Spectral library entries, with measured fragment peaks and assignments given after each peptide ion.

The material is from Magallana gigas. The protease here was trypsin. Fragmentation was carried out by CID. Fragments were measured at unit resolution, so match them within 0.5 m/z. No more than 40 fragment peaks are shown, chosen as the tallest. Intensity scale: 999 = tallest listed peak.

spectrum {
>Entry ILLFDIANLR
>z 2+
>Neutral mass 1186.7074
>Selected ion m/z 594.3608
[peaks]
199.16 (148) a2
227.20 (272) b2
288.27 (44) y2
295.27 (39)
340.32 (184) b3
374.27 (42)
402.30 (205) y3
403.28 (33) y3 isotope
459.34 (75) a4
473.27 (305) y4
474.31 (51) y4 isotope
481.38 (303) y8 2+
487.36 (97) b4
523.24 (35)
537.89 (79) y9 2+
568.08 (30)
576.35 (49)
577.27 (27)
582.78 (27)
584.55 (64)
585.58 (136) p-H2O 2+
586.36 (180) y5
587.42 (37) y5 isotope
602.36 (44) b5
673.41 (33)
701.40 (436) y6
702.36 (96) y6 isotope
715.46 (137) b6
716.57 (45) b6 isotope
766.10 (26)
777.31 (48)
786.49 (131) b7
787.49 (40) b7 isotope
820.41 (26)
848.47 (796) y7
849.43 (179) y7 isotope
900.46 (40) b8
961.52 (999) y8
962.52 (329) y8 isotope
1013.52 (33) b9
}
Posterior probability: 0.99

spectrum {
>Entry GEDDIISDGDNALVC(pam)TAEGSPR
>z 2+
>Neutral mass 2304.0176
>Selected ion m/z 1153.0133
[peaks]
416.28 (59) y4
530.28 (70) b5
616.37 (90) y6
643.36 (73) b6
717.43 (122) y7
873.33 (74) y8-H2O
891.45 (999) y8
892.51 (246) y8 isotope
990.45 (480) y9
991.50 (168) y9 isotope
1007.71 (79)
1017.41 (78) b10
1053.09 (185)
1103.64 (211) y10
1104.65 (101) y10 isotope
1117.79 (119)
1131.50 (63) b11
1133.63 (65)
1134.75 (90)
1135.67 (106)
1174.69 (114) y11
1185.60 (60) b12-NH3
1194.44 (64)
1202.66 (96) b12
1288.78 (126) y12
1298.56 (69) b13-NH3
1315.68 (76) b13
1379.70 (75)
1396.85 (138)
1397.67 (114)
1414.70 (267) b14
1415.76 (117) b14 isotope
1460.75 (212) y14
1461.74 (84) y14 isotope
1575.74 (112) y15
1576.80 (60) y15 isotope
1588.82 (62) b15
1662.81 (478) y16
1663.90 (304) y16 isotope
1775.91 (94) y17
}
Posterior probability: 0.90

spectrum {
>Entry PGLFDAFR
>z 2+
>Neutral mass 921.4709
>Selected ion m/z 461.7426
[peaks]
155.11 (277) b2
175.18 (96) y1
268.23 (230) b3
387.33 (161) a4
393.35 (605) y3
394.45 (129) y3 isotope
404.54 (81)
415.35 (181) b4
416.23 (98)
417.39 (93)
426.26 (83)
427.29 (93)
428.24 (87)
432.08 (101)
433.40 (179)
434.37 (141)
439.23 (81)
440.18 (131)
441.04 (112)
443.30 (470)
444.31 (549)
445.23 (999)
446.47 (81)
449.67 (88)
452.08 (254)
453.05 (493) p-H2O 2+
455.17 (116)
508.30 (531) y4
509.28 (124) y4 isotope
515.04 (90)
530.28 (456) b5
531.34 (121) b5 isotope
552.83 (109)
553.62 (96)
655.36 (811) y5
656.39 (270) y5 isotope
768.47 (347) y6
769.48 (181) y6 isotope
825.49 (433) y7
826.51 (251) y7 isotope
}
Posterior probability: 0.99